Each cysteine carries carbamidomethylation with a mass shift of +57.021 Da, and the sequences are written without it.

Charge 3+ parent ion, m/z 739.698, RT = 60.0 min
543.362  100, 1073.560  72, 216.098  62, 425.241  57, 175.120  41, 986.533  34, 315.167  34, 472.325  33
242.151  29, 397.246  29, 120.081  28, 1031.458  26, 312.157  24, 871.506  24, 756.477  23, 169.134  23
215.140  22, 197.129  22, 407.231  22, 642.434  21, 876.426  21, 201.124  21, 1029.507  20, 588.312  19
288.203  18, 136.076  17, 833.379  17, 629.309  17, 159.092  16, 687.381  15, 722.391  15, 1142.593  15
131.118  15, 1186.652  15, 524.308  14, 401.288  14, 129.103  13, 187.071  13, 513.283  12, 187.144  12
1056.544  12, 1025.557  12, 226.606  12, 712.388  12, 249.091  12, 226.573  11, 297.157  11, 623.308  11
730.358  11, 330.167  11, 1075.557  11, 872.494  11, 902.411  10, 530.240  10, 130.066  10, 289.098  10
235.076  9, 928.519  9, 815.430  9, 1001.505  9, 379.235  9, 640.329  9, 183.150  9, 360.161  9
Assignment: LQQCVTDGELSDDNVAALLR
Estimated confidence: 99%
Other contenders: nothing close
Modifications: only the fixed ones; Elemental formula: C91H153N27O35S; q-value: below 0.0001; Observed mass: 2216.072 Da; Stretches of unproven order: L1-Q2, Q3-C4, D7-G8
Fragment matches:
* 175.12 = y(1)
* 242.15 = b(2)
* 288.20 = y(2)
* 312.16 = int(ELS-H2O)
* 330.17 = int(ELS)
* 401.29 = y(3)
* 472.33 = y(4)
* 530.24 = b(4)
* 543.36 = y(5)
* 629.31 = b(5)
* 642.43 = y(6)
* 730.36 = b(6)
* 756.48 = y(7)
* 871.51 = y(8)
* 902.41 = b(8)
* 986.53 = y(9)
* 1031.46 = b(9)
* 1056.54 = y(10)-NH3
* 1073.56 = y(10)
* 1186.65 = y(11)

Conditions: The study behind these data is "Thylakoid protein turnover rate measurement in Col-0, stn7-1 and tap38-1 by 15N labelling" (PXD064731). The sample originates from Arabidopsis thaliana. Conditions of this sample: strain: Col-0; genotype: wild type; treatment: 15N metabolic labelling. Cleavage enzyme: trypsin. For these measurements the instrument was Orbitrap Exploris 240 and fragmentation was done by HCD.